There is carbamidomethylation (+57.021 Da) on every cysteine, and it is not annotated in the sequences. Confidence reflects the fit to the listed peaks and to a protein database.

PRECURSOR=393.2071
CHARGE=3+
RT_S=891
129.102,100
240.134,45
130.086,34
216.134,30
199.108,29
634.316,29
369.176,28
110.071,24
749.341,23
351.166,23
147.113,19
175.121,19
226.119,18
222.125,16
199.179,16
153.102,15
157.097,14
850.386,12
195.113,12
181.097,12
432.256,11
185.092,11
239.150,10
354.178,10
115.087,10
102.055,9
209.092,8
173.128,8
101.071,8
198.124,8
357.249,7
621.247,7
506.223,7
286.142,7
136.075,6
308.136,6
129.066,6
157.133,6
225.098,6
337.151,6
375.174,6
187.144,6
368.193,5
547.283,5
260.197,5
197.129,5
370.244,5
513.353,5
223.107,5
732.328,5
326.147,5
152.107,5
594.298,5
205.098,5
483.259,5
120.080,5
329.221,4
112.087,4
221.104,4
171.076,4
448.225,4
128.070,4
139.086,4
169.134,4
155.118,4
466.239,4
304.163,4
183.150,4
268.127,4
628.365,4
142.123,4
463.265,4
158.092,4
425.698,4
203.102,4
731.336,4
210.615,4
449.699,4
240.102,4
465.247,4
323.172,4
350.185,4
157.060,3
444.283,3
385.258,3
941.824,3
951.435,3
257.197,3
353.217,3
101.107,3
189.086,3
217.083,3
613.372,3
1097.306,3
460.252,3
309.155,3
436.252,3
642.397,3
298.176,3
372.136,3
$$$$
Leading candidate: ILTTDSDREK (0.99)
Monoisotopic mass: 1176.5986 Da
Mass error: +0.7 ppm
Cleavages seen: 7 of 9
Neutral mass: 1176.599 Da
Residues whose order the peaks leave open: R8-E9
Marked peaks:
K immonium: 101.107
E immonium: 102.055
R-NH3 immonium: 112.087
y1-H2O: 129.102
y1-NH3: 130.086
y1: 147.113
a2: 199.179
y6 2+: 375.174
y7 2+: 425.698
y3: 432.256
y4: 547.283
y5: 634.316
y6-H2O: 731.336
y6: 749.341
y7: 850.386
y8: 951.435

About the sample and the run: The sample: run type: standard. Note that fragmentation was by HCD. The sample consists of synthetic peptides.